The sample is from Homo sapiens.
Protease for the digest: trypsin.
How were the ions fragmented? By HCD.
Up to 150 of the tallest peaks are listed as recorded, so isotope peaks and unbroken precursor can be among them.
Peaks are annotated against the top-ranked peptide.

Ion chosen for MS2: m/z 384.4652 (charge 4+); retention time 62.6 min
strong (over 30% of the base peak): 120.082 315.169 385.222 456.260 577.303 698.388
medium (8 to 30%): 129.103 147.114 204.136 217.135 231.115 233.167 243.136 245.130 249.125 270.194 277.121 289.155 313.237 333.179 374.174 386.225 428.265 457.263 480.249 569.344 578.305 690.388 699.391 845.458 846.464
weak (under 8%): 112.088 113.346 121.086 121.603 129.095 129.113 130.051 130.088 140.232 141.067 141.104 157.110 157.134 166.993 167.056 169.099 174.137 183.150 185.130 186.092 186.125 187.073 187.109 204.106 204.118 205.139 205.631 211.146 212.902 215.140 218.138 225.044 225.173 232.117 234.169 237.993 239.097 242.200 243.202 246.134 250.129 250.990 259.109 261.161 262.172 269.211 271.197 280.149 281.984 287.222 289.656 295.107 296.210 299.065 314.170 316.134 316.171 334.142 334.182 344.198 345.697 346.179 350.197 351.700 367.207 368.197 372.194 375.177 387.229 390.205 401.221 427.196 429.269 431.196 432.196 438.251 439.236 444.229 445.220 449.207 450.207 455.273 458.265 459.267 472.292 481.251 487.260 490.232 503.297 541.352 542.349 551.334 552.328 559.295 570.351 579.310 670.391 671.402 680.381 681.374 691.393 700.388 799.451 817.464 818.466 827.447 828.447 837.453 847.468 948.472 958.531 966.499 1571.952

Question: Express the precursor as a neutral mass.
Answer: Neutral mass = 4 × (m/z − 1.00728) = 1533.832 Da.

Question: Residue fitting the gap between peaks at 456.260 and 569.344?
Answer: The distance between the peaks is 113.084, which fits the residue mass of leucine or isoleucine (L/I), 113.084.

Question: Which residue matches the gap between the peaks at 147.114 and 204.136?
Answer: Here the gap is 57.022, a match for glycine (G) with its residue mass of 57.021.

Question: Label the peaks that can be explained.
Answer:
* 147.114 = y1+ +K
* 204.136 = y2+ +G
* 333.179 = y3+ +E
* 480.249 = y4+ +F
* 577.303 = y5+ +P
* 289.155 = y5++
* 690.388 = y6+ +L
* 345.697 = y6++
* 837.453 = y7+ +F
* 966.499 = y8+ +E
* 270.194 = b2+ +RI
* 456.260 = b4+ +DA
* 569.344 = b5+ +L
* 698.388 = b6+ +E
* 845.458 = b7+ +F
* 129.103 = y1-H2O+
* 130.088 = y1-NH3+
* 186.125 = y2-H2O+
* 187.109 = y2-NH3+
* 315.169 = y3-H2O+
* 559.295 = y5-H2O+
* 280.149 = y5-H2O++
* 368.197 = b3-NH3+
* 438.251 = b4-H2O+
* 439.236 = b4-NH3+
* 551.334 = b5-H2O+
* 680.381 = b6-H2O+
* 827.447 = b7-H2O+
* 129.113 = a1+
* 242.200 = a2+
* 428.265 = a4+
* 541.352 = a5+
* 670.391 = a6+
* 817.464 = a7+
* 157.134 = int. AL-CO
* 183.150 = int. LP-CO
* 185.130 = int. AL
* 187.073 = int. DA
* 211.146 = int. LP
* 215.140 = int. LE-CO
* 217.135 = int. PF-CO
* 233.167 = int. FL-CO
* 243.136 = int. LE
* 245.130 = int. PF
* 249.125 = int. EF-CO
* 259.109 = int. EF-H2O
* 261.161 = int. FL
* 277.121 = int. EF
* 316.134 = int. FEG-H2O
* 334.142 = int. FEG
* 372.194 = int. LEF-H2O
* 374.174 = int. PFE
* 390.205 = int. LEF
* 431.196 = int. PFEG
* 487.260 = int. EFLP
* 112.088 = Imm-R-NH3
* 120.082 = Imm-F
* 121.086 = Imm-F M+1
* 205.139 = y2+ M+1
* 218.138 = int. PF-CO M+1
* 234.169 = int. FL-CO M+1
* 243.202 = a2+ M+1
* 246.134 = int. PF M+1
* 250.129 = int. EF-CO M+1
* 271.197 = b2+ M+1
* 289.656 = y5++ M+1
* 316.171 = y3-H2O+ M+1
* 334.182 = y3+ M+1
* 375.177 = int. PFE M+1
* 429.269 = a4+ M+1
* 432.196 = int. PFEG M+1
* 457.263 = b4+ M+1
* 458.265 = b4+ M+2
* 459.267 = b4+ M+3
* 481.251 = y4+ M+1
* 570.351 = b5+ M+1
* 578.305 = y5+ M+1
* 579.310 = y5+ M+2
* 691.393 = y6+ M+1
* 699.391 = b6+ M+1
* 700.388 = b6+ M+2
* 818.466 = a7+ M+1
* 828.447 = b7-H2O+ M+1
* 846.464 = b7+ M+1
* 847.468 = b7+ M+2

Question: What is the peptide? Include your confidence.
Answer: RIDALEFLPFEGK - 0.99

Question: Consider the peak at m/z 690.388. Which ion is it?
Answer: The identity of the m/z 690.388 peak is y6+: the last 6 residues (LPFEGK), charge 1+.